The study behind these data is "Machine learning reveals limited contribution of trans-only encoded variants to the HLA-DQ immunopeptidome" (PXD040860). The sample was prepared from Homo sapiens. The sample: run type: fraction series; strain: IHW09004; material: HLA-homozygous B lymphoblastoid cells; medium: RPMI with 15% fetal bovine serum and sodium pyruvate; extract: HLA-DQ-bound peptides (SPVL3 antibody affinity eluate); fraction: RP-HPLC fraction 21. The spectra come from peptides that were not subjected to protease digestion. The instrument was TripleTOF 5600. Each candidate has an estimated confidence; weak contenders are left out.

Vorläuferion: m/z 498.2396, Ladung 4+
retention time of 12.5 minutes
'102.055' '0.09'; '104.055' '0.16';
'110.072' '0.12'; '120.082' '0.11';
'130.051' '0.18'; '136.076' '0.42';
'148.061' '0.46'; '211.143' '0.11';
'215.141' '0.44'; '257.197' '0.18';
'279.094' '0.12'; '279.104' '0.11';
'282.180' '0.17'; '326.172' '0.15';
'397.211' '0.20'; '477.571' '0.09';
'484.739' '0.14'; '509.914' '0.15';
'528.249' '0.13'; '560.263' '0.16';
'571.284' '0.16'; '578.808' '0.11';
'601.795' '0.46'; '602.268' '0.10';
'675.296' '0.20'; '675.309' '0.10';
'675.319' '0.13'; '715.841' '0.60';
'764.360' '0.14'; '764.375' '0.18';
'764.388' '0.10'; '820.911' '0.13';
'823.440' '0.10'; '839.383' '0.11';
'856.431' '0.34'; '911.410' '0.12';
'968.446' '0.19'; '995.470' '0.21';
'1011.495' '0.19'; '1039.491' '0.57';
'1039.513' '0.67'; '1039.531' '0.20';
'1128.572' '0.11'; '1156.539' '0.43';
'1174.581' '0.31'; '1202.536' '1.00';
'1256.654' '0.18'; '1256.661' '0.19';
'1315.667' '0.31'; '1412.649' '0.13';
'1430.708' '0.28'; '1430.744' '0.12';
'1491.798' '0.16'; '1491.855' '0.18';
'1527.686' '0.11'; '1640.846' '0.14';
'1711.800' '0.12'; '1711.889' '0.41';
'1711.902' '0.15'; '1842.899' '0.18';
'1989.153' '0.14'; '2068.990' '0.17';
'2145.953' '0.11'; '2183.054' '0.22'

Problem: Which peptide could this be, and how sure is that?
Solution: KGSRHGSEEAYIDPIAME
Confidence: secure, 99%
Other possibilities: none close

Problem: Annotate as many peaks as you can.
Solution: 148.061 = y1; 279.104 = y2; 675.296 = y6; 602.268 = y16^3+; 968.446 = b9; 484.739 = b9^2+; 1039.491 = b10; 1202.536 = b11; 715.841 = b13^2+; 764.360 = b14^2+; 509.914 = b14^3+; 820.911 = b15^2+; 856.431 = b16^2+; 571.284 = b16^3+; 1842.899 = b17; 130.051 = y1-H2O; 1412.649 = b13-H2O; 1011.495 = a10; 995.470 = p^2+; 282.180 = PIA internal; 326.172 = IDP internal; 397.211 = DPIA internal; 102.055 = immonium E; 104.055 = immonium M; 110.072 = immonium H; 136.076 = immonium Y

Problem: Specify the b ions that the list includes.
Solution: b9, b10, b11, b13, b14, b15, b16 and b17.

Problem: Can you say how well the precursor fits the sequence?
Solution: Error in ppm: +1.6 (calculated m/z 498.2388).

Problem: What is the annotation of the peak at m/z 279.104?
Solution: The peak at m/z 279.104 comes from y2, that is, the last 2 residues (ME), charge 1+.

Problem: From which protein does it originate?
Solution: Linker for activation of T-cells family member 2 (LAT2, Q9GZY6), residues 100 to 117.